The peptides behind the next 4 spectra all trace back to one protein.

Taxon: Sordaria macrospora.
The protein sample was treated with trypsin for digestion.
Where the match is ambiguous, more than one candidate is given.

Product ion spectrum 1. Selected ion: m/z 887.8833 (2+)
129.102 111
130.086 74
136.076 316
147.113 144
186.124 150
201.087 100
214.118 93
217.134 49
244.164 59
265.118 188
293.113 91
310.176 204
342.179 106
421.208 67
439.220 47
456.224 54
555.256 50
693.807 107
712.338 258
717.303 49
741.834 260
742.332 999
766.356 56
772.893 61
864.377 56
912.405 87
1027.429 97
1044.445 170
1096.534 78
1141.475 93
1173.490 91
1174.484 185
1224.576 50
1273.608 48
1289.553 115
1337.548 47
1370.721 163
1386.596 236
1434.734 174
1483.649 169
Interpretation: YEPPFNYFYDEYK, 99%
What each peak is:
- 129.10: y_1-H2O+
- 130.09: y_1-NH3+
- 136.08: Imm-Y
- 147.11: y_1+
- 265.12: a_2+
- 293.11: b_2+
- 310.18: y_2+
- 342.18: internal PPF
- 421.21: y_3-H2O+
- 439.22: y_3+
- 456.22: internal PPFN
- 717.30: y_5+
- 741.83: y_11++
- 766.36: internal PPFNYF
- 864.38: y_6+
- 1027.43: y_7+
- 1141.48: y_8+

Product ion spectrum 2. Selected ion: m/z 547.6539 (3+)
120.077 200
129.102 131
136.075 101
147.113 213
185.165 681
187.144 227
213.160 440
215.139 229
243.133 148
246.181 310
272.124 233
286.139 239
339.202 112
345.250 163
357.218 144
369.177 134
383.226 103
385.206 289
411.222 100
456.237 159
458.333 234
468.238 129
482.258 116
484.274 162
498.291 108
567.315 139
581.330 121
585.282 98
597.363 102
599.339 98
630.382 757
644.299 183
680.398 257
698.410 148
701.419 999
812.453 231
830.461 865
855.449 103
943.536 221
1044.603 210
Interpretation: LVVDGITLEAGDLVVK, 99%
What each peak is:
- 129.10: y_1-H2O+
- 147.11: y_1+
- 185.17: a_2+
- 187.14: internal IT-CO
- 213.16: b_2+
- 215.14: internal IT
- 243.13: internal LE
- 246.18: y_2+
- 272.12: internal VDG
- 286.14: internal DGI
- 345.25: y_3+
- 385.21: internal VDGI
- 458.33: y_4+
- 484.27: b_5+
- 597.36: b_6+
- 599.34: y_12-NH3++
- 630.38: y_6+
- 680.40: b_7-H2O+
- 698.41: b_7+
- 701.42: y_7+
- 812.45: y_8-H2O+
- 830.46: y_8+
- 943.54: y_9+

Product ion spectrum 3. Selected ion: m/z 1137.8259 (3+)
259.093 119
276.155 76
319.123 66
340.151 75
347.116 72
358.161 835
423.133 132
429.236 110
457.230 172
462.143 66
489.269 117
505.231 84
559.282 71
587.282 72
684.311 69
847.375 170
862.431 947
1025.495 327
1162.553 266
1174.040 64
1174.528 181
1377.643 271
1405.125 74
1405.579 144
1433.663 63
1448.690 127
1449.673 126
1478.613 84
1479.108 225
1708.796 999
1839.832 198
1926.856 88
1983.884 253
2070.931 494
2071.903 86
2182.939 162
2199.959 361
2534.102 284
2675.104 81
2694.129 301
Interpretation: VEEVFDC(+57.02)WFESGSMPYASQHYPFENVEK, 99%
What each peak is:
- 259.09: internal EE
- 276.16: y_2+
- 319.12: internal C(+57.02)W-CO
- 340.15: b_3-H2O+
- 347.12: internal C(+57.02)W
- 358.16: b_3+
- 423.13: internal FDC(+57.02)
- 429.24: a_4+
- 457.23: b_4+
- 462.14: internal DC(+57.02)W
- 489.27: y_4+
- 505.23: internal EEVF
- 587.28: internal PFENV
- 684.31: internal PYASQH
- 862.43: y_7+
- 1025.50: y_8+
- 1162.55: y_9+
- 1377.64: y_11+
- 1448.69: y_12+
- 1708.80: y_14+
- 1839.83: y_15+
- 1926.86: y_16+
- 1983.88: y_17+
- 2070.93: y_18+
- 2182.94: y_19-NH3+
- 2199.96: y_19+
- 2675.10: y_22-H2O+

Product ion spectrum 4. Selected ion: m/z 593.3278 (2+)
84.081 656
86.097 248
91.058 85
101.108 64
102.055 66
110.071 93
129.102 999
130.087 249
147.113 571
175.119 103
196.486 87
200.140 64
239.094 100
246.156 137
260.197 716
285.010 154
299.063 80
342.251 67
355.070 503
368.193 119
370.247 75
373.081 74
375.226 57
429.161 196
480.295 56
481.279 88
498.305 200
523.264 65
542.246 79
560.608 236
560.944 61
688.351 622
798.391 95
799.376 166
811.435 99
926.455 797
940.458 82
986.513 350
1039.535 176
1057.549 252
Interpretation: KAGLQPTDDIK, 99%
What each peak is:
- 84.08: Imm-K-NH3
- 86.10: Imm-L/I
- 101.11: a_1+
- 129.10: y_1-H2O+
- 130.09: y_1-NH3+
- 147.11: y_1+
- 200.14: b_2+
- 260.20: y_2+
- 342.25: a_4+
- 370.25: b_4+
- 375.23: y_3+
- 429.16: internal PTDD
- 480.30: b_5-H2O+
- 481.28: b_5-NH3+
- 498.31: b_5+
- 542.25: internal PTDDI
- 688.35: y_6+
- 798.39: y_7-H2O+
- 799.38: y_7-NH3+
- 811.44: b_8+
- 926.46: b_9+
- 986.51: y_9+
- 1039.54: b_10+
- 1057.55: y_10+

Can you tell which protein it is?
Isoleucine--tRNA ligase, cytoplasmic (SMACR_07812, A0A8S8ZH26).

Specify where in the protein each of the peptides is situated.
YEPPFNYFYDEYK (285-297), VEEVFDCWFESGSMPYASQHYPFENVEK (518-545), LVVDGITLEAGDLVVK (930-945), KAGLQPTDDIK (996-1006).

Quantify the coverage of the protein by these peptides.
A total of 68 of 1079 residues (6%).